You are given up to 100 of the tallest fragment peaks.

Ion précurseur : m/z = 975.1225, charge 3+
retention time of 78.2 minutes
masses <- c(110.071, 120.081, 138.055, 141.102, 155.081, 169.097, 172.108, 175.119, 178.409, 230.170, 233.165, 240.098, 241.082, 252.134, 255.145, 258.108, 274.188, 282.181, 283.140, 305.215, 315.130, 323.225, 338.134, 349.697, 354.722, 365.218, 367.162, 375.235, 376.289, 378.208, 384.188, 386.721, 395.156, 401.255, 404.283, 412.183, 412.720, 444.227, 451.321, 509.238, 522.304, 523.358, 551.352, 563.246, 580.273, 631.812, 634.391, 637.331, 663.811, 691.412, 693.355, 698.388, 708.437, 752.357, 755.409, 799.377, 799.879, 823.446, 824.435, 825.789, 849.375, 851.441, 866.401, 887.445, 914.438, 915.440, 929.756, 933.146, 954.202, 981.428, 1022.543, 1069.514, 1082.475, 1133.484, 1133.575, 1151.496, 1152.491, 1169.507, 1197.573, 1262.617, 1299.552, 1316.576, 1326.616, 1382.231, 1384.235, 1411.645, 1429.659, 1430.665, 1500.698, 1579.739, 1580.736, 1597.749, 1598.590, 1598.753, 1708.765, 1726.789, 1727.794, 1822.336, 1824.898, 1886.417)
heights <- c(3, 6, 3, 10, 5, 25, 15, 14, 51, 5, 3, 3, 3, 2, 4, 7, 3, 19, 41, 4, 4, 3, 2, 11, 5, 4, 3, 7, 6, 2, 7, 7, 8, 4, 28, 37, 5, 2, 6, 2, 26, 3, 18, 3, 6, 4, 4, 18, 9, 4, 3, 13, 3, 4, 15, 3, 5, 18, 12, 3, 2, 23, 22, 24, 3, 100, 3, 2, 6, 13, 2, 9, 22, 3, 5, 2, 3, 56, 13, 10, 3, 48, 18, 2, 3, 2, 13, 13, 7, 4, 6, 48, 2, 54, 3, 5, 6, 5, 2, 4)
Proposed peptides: {"[+304.2071]-VFM[+15.9949]GC[+57.0215]PGQEPALFSTDNDDFTVR": "almost certain"}
Modifications: a TMTpro tag on the N-terminus, oxidation on M3 and carbamidomethylation on C5 | Chemical formula: C121[13C]7H192N30[15N]2O42S2 | Precursor error: -1.1 ppm | Matched intensity: 78% | Backbone bonds with an ion: 21 of 22 | Protein match: Cadherin-3 (CDH3, P22223) | Residues: 54-76 | Species: Homo sapiens
Fragment assignments:
m/z 120.081: imm F
m/z 141.102: int(PA-28)
m/z 155.081: int(PG)
m/z 169.097: int(PA)
m/z 175.119: y1
m/z 240.098: int(QE-18)
m/z 258.108: int(QE)
m/z 274.188: y2
m/z 282.181: int(PAL)
m/z 283.140: int(PGQ)
m/z 305.215: intact tag
m/z 315.130: int(GQE)
m/z 375.235: y3
m/z 376.289: a1
m/z 404.283: b1
m/z 412.183: int(PGQE)
m/z 509.238: int(PGQEP)
m/z 522.304: y4
m/z 523.358: a2
m/z 551.352: b2
m/z 580.273: int(PGQEPA)
m/z 634.391: b3-64
m/z 637.331: y5
m/z 691.412: b4-64
m/z 698.388: b3
m/z 752.357: y6
m/z 755.409: b4
m/z 799.377: y14^2
m/z 799.879: y14^2 isotope
m/z 849.375: y7-17
m/z 851.441: b5-64
m/z 866.401: y7
m/z 887.445: a5
m/z 915.440: b5
m/z 981.428: y8
m/z 1069.514: b7
m/z 1082.475: y9
m/z 1133.575: b8-64
m/z 1151.496: y10-18
m/z 1152.491: y10-17
m/z 1169.507: y10
m/z 1197.573: b8
m/z 1262.617: b9-64
m/z 1299.552: y11-17
m/z 1316.576: y11
m/z 1326.616: b9
m/z 1411.645: y12-18
m/z 1429.659: y12
m/z 1430.665: y12 isotope
m/z 1500.698: y13
m/z 1579.739: y14-18
m/z 1580.736: y14-17
m/z 1597.749: y14
m/z 1598.753: y14 isotope
m/z 1726.789: y15
m/z 1727.794: y15 isotope

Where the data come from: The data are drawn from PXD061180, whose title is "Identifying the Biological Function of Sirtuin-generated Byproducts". The sample under study is from Homo sapiens. Sample conditions: strain: HCT116; material: cell lysate; extract: soluble fraction after 48-58 °C heat gradient; multiplexed treatments: water control, O-acetyl-ADP-ribose, ADP-ribose, nicotinamide, NAD, AMP (1 mM each). Digestion enzyme: trypsin. The fragmentation method was HCD, and the measurements were made on Orbitrap Fusion Lumos.